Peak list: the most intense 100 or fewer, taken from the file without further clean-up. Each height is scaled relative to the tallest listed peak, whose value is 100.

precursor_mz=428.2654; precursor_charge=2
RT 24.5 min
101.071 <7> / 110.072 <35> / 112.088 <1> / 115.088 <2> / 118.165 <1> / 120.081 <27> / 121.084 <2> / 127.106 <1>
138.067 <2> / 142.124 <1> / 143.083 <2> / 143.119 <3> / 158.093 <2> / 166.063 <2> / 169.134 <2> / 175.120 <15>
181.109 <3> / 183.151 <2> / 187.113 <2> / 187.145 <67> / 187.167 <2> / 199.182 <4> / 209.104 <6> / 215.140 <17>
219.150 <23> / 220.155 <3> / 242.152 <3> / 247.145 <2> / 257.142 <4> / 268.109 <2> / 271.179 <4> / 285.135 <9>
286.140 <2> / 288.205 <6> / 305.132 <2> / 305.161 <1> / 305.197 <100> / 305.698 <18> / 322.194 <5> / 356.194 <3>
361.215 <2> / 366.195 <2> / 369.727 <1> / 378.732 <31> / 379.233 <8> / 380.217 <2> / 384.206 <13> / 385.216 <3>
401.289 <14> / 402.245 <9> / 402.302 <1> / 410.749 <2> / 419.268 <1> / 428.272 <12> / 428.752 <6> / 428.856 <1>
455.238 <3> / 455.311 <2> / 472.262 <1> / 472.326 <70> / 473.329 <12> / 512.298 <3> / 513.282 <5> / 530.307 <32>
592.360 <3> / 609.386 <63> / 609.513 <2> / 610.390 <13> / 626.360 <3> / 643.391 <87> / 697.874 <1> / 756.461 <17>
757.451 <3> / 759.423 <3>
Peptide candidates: {"VFHAILR": "99%"}
Mods: none; Error: +4.2 ppm; Intensity explained: 62%; Bonds covered: 6 of 6; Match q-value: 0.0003; Neutral mass: 854.516 Da; Peptide ends: one end was not made by the enzyme; Order not fixed by the main ion series: none
Annotation: 175.120 y1, 288.205 y2, 401.289 y3, 472.326 y4, 609.386 y5, 305.197 y5(2+), 756.461 y6, 378.732 y6(2+), 247.145 b2, 384.206 b3, 455.238 b4, 158.093 y1-17, 271.179 y2-17, 592.360 y5-17, 366.195 b3-18, 219.150 a2, 181.109 internal HA-28, 209.104 internal HA, 257.142 internal FH-28, 285.135 internal FH, 110.072 Imm-H, 112.088 Imm-R-17, 120.081 Imm-F, 121.084 Imm-F 13C, 220.155 a2 13C, 286.140 internal FH 13C, 305.698 y5(2+) 13C, 379.233 y6(2+) 13C, 473.329 y4 13C, 610.390 y5 13C

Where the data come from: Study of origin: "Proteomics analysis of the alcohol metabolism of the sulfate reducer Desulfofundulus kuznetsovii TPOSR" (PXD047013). The sample was taken from Desulfofundulus sp. TPOSR. Peptides were generated by digestion with trypsin. Peptides were fragmented with HCD and the spectra were recorded on Orbitrap Exploris 480.